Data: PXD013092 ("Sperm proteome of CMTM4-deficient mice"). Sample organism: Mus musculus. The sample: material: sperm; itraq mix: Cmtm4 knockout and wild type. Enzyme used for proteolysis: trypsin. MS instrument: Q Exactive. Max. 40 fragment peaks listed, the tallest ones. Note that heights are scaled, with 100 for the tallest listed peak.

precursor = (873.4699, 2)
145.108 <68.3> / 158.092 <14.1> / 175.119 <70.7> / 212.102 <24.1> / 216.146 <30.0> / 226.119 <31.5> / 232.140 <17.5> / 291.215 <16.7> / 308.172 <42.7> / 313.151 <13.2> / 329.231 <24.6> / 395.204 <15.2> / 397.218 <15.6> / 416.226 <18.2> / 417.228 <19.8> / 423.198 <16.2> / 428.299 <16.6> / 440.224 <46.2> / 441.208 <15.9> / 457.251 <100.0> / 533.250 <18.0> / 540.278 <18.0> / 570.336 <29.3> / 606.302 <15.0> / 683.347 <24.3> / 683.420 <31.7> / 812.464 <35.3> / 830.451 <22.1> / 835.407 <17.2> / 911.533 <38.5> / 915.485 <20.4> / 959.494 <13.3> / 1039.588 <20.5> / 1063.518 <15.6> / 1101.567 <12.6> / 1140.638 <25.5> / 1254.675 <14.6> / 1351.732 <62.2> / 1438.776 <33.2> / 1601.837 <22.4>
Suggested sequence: [iTRAQ4plex]-YSPNTQVEILPQGR
Match probability: 0.99
Could also be: none in contention
Modifications: an iTRAQ 4-plex tag on the N-terminus | Formula: C74[13C]3H124N21[15N]O24 | Calculated monoisotopic mass: 1744.9230 Da | Error: +1.3 ppm | Bond coverage: 12 of 13 | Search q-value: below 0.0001 | Protein's organism: Mus musculus | Precursor neutral mass: 1744.925 Da
Ions assigned: intact tag (145.108); y1-NH3 (158.092); y1 (175.119); internal-PN (212.102); internal-PQ (226.119); y2 (232.140); b1 (308.172); internal-PNT (313.151); b2 (395.204); y4-NH3 (440.224); internal-PNTQ (441.208); y4 (457.251); internal-PNTQV (540.278); y5 (570.336); b4 (606.302); y6 (683.420); y7 (812.464); b6 (835.407); y8 (911.533); y9 (1039.588); b8 (1063.518); y10 (1140.638); y11 (1254.675); y12 (1351.732); y13 (1438.776)